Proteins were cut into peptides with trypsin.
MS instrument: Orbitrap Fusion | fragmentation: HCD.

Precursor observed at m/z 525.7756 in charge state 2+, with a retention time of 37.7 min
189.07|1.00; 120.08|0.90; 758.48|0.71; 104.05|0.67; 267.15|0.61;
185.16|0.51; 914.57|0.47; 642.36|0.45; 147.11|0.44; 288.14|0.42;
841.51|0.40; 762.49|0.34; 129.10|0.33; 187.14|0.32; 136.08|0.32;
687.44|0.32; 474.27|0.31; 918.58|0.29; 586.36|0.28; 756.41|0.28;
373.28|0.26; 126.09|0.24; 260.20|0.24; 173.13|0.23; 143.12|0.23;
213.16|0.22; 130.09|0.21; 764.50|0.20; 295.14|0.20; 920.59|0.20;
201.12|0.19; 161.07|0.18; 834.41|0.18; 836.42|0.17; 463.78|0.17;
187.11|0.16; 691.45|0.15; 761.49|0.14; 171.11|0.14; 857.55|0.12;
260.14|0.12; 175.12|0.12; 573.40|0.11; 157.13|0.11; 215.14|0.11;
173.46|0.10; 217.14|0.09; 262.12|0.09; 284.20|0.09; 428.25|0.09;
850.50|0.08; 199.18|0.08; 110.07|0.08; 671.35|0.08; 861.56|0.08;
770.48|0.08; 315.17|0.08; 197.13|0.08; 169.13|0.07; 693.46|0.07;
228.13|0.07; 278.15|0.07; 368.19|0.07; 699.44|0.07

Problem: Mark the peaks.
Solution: 147.11: y1 | 278.15: y2 | 474.27: y4 | 642.36: y6 | 756.41: y7 | 295.14: b2 | 129.10: y1-H2O | 130.09: y1-NH3 | 260.14: y2-H2O | 267.15: a2 | 104.05: Imm-M | 120.08: Imm-F

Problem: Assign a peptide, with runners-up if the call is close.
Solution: FFNPAPVMK
Probability: 0.99

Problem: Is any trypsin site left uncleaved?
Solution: No missed sites.

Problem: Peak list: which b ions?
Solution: b2.

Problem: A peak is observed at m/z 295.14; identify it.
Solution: m/z 295.14: b2, the first 2 residues (FF), charge 1+.

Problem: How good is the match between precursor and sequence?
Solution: Taking 525.7757 as the calculated m/z, the error equals -0.2 ppm.